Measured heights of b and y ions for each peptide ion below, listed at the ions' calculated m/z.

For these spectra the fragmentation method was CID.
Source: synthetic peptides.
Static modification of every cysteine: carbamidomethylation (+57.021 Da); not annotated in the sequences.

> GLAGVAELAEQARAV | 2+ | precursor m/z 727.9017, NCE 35
299.171	20	b4
345.224	160	y3
398.240	70	b5
416.262	140	y4
469.277	40	b6
544.320	120	y5
578.820	250	y11(2+)
598.320	100	b7
633.844	799	b13(2+)
642.849	20	y13(2+)
669.362	999	b14(2+)
673.363	200	y6
699.391	80	y14(2+)
711.404	150	b8
744.400	170	y7
782.441	170	b9
857.484	80	y8
911.483	110	b10
986.527	90	y9
1039.542	150	b11
1057.564	140	y10
1110.579	230	b12
1213.654	10	y12
1266.680	50	b13

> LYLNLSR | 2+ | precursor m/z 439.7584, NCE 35
175.119	40	y1
262.151	90	y2
277.155	430	b2
301.685	20	y5(2+)
375.235	70	y3
383.216	30	y6(2+)
390.239	110	b3
489.278	210	y4
504.282	30	b4
602.362	999	y5
617.366	40	b5
704.398	10	b6
765.425	60	y6

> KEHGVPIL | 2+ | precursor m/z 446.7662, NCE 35
132.102	20	y1
245.186	30	y2
258.145	10	b2
324.677	140	b6(2+)
342.239	440	y3
381.219	999	b7(2+)
382.719	20	y7(2+)
395.204	60	b3
498.329	20	y5
551.294	480	b5
635.388	20	y6
648.346	20	b6
761.430	140	b7

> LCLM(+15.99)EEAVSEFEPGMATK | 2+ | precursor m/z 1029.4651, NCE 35
319.198	30	y3
450.238	10	y4
507.260	20	y5
534.241	30	b4
604.312	809	y6
663.284	40	b5
698.327	10	y13(2+)
733.355	230	y7
792.327	90	b6
836.366	20	y15(2+)
863.364	150	b7
880.423	300	y8
892.908	70	y16(2+)
962.432	509	b8
972.923	40	y17(2+)
1009.466	220	y9
1049.464	40	b9
1096.498	999	y10
1178.507	120	b10
1195.566	280	y11
1266.604	220	y12
1325.575	170	b11
1395.646	100	y13
1454.618	609	b12
1524.689	100	y14
1551.671	20	b13
1608.692	10	b14
1671.724	50	y15
1739.733	100	b15
1784.808	40	y16
1810.770	50	b16
1911.817	40	b17

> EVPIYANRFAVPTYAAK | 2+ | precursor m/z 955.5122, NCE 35
289.187	10	y3
452.250	40	y4
553.298	10	y5
650.351	609	y6
654.857	10	y12(2+)
736.388	30	y13(2+)
749.419	80	y7
820.456	30	y8
841.457	729	y15(2+)
846.941	20	b15(2+)
882.459	20	b16(2+)
890.991	180	y16(2+)
943.500	30	b8
967.525	20	y9
1090.568	30	b9
1123.626	20	y10
1161.605	110	b10
1237.669	40	y11
1260.674	999	b11
1308.706	40	y12
1357.726	10	b12
1458.774	30	b13
1471.769	40	y13
1621.837	40	b14
1681.906	20	y15
1692.874	60	b15
1763.911	40	b16